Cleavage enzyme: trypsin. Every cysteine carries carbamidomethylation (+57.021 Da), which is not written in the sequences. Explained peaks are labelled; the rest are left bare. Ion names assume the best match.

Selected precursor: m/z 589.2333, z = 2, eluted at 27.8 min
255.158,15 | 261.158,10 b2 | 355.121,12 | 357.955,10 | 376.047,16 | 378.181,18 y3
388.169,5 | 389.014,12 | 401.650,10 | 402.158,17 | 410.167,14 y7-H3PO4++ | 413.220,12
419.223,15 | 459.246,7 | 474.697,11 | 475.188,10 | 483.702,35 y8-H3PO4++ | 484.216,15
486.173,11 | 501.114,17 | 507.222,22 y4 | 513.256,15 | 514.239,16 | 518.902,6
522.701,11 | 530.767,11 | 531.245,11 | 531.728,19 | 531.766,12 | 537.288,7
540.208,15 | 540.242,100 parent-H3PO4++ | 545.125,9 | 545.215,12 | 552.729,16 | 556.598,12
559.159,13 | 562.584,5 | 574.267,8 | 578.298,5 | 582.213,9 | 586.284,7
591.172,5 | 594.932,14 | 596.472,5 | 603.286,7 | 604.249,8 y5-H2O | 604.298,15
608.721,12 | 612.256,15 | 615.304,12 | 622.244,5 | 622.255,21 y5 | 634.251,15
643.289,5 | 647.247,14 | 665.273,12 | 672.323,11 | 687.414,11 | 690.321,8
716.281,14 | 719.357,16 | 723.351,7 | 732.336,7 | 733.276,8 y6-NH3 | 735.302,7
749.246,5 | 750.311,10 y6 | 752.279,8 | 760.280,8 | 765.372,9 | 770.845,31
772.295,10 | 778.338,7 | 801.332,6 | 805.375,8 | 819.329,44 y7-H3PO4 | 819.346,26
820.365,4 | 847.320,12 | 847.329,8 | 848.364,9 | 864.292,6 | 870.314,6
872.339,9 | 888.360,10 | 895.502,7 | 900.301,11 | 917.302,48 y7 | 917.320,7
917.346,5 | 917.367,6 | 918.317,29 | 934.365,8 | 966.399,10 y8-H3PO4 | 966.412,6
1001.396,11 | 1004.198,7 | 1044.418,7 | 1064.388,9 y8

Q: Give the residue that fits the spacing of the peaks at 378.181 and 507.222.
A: The difference is 129.041, which corresponds to glutamate (E), residue mass 129.043.

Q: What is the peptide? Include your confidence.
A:
1. LFS[Phospho]QDECAK [99%]

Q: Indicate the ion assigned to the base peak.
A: m/z: 540.242 | Ion: parent-H3PO4++ | Description: the whole peptide after loss of phosphoric acid